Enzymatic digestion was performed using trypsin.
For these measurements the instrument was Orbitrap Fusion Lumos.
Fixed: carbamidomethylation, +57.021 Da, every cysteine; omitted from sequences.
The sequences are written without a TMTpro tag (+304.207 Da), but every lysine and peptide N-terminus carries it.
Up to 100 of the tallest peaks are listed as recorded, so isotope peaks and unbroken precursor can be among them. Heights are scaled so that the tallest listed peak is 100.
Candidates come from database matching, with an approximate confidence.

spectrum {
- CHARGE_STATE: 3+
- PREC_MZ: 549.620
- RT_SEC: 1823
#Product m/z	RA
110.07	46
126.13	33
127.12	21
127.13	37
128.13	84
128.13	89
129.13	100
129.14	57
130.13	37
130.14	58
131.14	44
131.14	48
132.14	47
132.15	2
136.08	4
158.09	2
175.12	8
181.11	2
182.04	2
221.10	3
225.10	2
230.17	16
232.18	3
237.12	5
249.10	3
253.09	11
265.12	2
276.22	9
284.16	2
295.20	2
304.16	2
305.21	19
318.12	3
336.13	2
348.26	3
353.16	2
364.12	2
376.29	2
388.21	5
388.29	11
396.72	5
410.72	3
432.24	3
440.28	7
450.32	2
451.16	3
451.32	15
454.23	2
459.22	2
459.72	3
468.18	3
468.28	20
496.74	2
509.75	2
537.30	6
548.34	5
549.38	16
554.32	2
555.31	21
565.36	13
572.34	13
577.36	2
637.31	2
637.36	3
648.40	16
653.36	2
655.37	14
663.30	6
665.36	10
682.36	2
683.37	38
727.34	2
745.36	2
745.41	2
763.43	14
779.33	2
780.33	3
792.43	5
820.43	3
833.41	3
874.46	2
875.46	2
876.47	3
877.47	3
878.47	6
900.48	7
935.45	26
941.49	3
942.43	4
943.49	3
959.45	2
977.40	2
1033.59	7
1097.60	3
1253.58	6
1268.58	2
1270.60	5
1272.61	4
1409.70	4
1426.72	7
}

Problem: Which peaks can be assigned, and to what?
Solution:
451.32 → y1 +K
565.36 → y2 +N
468.28 → b1 +Y
555.31 → b2 +S
683.37 → b3 +Q
820.43 → b4 +H
410.72 → b4^2
935.45 → b5 +D
648.40 → y3-64
763.43 → y4-64
900.48 → y5-64
537.30 → b2-18
665.36 → b3-18
459.22 → b5-18^2
459.72 → b5-17^2
440.28 → a1
655.37 → a3
792.43 → a4
225.10 → internal-HD-28
253.09 → internal-HD
353.16 → internal-SQH
468.18 → internal-SQHD
110.07 → H immonium
136.08 → Y immonium
305.21 → whole tag
126.13 → tag reporter
127.12 → tag reporter
127.13 → tag reporter
128.13 → tag reporter
128.13 → tag reporter
129.13 → tag reporter
129.14 → tag reporter
130.13 → tag reporter
130.14 → tag reporter
131.14 → tag reporter
131.14 → tag reporter
132.14 → tag reporter
132.15 → tag reporter

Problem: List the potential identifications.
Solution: YSQHDM(ox)NK
Confidence in the match: very strong, 99%

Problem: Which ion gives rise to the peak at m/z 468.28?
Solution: m/z 468.28: b1, the first residue (Y), charge 1+.

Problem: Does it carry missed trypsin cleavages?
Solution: Zero.

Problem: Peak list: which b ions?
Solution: b1, b2, b3, b4 and b5.